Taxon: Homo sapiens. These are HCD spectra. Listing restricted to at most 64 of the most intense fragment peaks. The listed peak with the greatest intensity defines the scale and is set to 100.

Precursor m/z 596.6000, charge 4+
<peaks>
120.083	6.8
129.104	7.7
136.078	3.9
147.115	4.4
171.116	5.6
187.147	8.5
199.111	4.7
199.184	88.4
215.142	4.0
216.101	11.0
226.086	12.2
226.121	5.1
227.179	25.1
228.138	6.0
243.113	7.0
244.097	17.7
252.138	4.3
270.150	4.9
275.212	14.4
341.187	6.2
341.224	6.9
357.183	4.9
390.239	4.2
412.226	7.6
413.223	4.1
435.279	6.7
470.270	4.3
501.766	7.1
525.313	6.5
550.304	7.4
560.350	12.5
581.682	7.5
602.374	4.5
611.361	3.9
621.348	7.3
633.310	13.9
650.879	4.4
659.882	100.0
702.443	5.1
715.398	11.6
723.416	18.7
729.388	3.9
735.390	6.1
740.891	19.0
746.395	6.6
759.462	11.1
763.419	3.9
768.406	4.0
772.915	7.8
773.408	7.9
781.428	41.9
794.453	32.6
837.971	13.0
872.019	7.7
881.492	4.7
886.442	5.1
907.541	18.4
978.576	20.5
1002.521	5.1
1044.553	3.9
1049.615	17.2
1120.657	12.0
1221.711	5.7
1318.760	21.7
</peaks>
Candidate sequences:
1. LNVLRIINEPTAAAIAYGLDKK: secure
PTMs: none | Mass error: +3.1 ppm | Observed mass: 2382.371 Da | Order not fixed by the main ion series: L1-N2, V3-I6, N8-E9, G18-L19
Peak identities: y1 147.12, y2 275.21, y3 390.24, y5 560.35, y6 723.42, y7 794.45, y8 907.54, y9 978.58, y10 1049.62, y10++ 525.31, y11 1120.66, y12 1221.71, y12++ 611.36, y13 1318.76, y13++ 659.88, y15++ 781.43, y16++ 837.97, b2 228.14, y1-H2O 129.10, y13-H2O++ 650.88, y14-H2O++ 715.40, y15-NH3++ 772.92, int GL 171.12, int PT 199.11, int II-CO 199.18, int NE-CO 216.10, int NE-H2O 226.09, int II 227.18, int NE 244.10, int PTA-H2O 252.14, int PTA 270.15, int PTAA 341.19, int IIN 341.22, int INE 357.18, int PTAAA 412.23, int IINE 470.27, immonium Y 136.08